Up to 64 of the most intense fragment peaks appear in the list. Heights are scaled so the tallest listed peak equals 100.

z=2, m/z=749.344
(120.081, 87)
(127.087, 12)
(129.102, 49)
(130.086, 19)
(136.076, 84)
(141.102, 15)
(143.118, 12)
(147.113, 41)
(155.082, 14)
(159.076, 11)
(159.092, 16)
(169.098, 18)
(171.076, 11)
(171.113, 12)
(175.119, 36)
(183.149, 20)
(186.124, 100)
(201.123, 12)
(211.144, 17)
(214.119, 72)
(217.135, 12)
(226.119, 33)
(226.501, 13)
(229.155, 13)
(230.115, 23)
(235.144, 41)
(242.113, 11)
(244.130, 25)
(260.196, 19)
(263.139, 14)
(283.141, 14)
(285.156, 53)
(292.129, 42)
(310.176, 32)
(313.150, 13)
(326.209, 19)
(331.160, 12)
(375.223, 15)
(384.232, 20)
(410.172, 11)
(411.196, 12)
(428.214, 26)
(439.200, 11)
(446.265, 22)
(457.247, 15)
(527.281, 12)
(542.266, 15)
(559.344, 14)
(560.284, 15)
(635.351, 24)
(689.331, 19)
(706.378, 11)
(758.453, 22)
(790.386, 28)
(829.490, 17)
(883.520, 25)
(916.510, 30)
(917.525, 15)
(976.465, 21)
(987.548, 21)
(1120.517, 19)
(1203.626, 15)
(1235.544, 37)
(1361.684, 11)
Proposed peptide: VYDGSWTEWAQR
Posterior probability: 0.99
Competing matches: -
PTMs: none
Molecular formula: C68H92N18O21
Calculated monoisotopic mass: 1496.6684 Da
Bond coverage: 6 of 11
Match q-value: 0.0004
Order not shown by the fragments: V1-Y2, G4-S5, E8-Q11
Annotation: 136.08 immonium Y, 159.09 immonium W, 175.12 y1, 235.14 a2, 263.14 b2, 689.33 y5, 790.39 y6, 976.47 y7, 1120.52 y9, 1235.54 y10

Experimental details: Sample organism: Sporothrix sp. Enzyme: trypsin. Spectra were acquired by HCD fragmentation; the instrument was Orbitrap Exploris 480.